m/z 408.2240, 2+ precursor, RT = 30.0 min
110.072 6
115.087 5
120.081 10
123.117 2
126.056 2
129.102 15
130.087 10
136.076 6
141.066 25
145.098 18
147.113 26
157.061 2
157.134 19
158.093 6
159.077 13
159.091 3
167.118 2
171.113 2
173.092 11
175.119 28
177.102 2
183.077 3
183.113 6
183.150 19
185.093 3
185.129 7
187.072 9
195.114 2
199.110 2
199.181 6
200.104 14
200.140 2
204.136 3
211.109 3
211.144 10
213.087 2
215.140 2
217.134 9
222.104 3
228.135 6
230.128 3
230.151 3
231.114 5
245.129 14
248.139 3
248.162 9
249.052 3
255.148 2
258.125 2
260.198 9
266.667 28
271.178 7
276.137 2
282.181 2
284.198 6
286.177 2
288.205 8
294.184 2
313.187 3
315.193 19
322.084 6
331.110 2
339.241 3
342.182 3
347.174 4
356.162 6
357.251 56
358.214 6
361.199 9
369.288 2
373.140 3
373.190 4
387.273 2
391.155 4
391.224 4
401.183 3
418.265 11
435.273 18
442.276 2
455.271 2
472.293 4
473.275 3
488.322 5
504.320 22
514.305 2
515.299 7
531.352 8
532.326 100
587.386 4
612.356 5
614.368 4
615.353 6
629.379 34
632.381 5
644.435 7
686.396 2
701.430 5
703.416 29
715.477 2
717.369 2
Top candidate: ADPPFLR (95%)
Modified residues: none
Calculated mass: 814.4337 Da
Error: -0.4 ppm
Share of listed intensity explained: 35%
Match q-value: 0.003
Protein: RH59310p (spidey, Q9W3N1)
Observed mass: 814.433 Da
Order not fixed by the main ion series: A1-D2
Identified fragments:
532.326,y4
629.379,y5
266.667,y4++
175.119,y1
315.193,y5++
435.273,y3
159.077,a2
120.081,imm(F)
187.072,b2
288.205,y2
271.178,y2-NH3
515.299,y4-NH3
158.093,y1-NH3
358.214,int PFL
612.356,y5-NH3
342.182,int PPF

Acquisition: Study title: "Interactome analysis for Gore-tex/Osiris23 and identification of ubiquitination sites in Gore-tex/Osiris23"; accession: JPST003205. Organism(s): Drosophila melanogaster. Proteins were digested with trypsin.